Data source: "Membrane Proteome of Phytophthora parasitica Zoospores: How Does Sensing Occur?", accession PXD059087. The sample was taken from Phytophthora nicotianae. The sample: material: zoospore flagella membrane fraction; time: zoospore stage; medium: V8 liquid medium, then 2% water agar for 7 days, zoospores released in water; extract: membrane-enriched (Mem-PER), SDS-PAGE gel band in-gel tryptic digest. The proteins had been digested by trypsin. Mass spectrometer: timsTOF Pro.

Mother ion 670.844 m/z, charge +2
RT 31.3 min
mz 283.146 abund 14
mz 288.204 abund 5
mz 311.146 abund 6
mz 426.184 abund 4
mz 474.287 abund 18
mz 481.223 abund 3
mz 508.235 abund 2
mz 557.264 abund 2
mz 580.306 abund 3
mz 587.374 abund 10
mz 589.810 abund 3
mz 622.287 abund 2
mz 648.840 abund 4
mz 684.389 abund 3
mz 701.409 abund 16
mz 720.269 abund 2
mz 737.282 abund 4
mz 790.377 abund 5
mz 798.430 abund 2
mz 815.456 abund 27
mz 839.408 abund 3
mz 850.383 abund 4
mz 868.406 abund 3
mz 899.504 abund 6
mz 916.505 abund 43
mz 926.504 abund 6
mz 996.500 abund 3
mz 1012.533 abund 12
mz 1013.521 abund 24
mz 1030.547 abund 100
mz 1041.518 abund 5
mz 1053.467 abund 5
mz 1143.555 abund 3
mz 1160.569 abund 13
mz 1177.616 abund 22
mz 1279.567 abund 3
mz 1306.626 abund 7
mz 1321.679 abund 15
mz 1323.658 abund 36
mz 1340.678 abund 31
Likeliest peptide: YFNTNNLWIR
Chance of being right: 99%
Next best: none in contention
Modified residues: none
Explained intensity: 70%
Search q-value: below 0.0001
Residues the ladder does not order: I9-R10
Fragment annotation: y2 +IR = 288.204 | y3 +W = 474.287 | y4 +L = 587.374 | y5 +N = 701.409 | y6 +N = 815.456 | y7 +T = 916.505 | y8 +N = 1030.547 | y9 +F = 1177.616 | y5-NH3 = 684.389 | y6-NH3 = 798.430 | y8-H2O = 1012.533 | y8-NH3 = 1013.521 | y9-H2O 2+ = 580.306 | b7-NH3 = 850.383 | a2 = 283.146 | p = 1340.678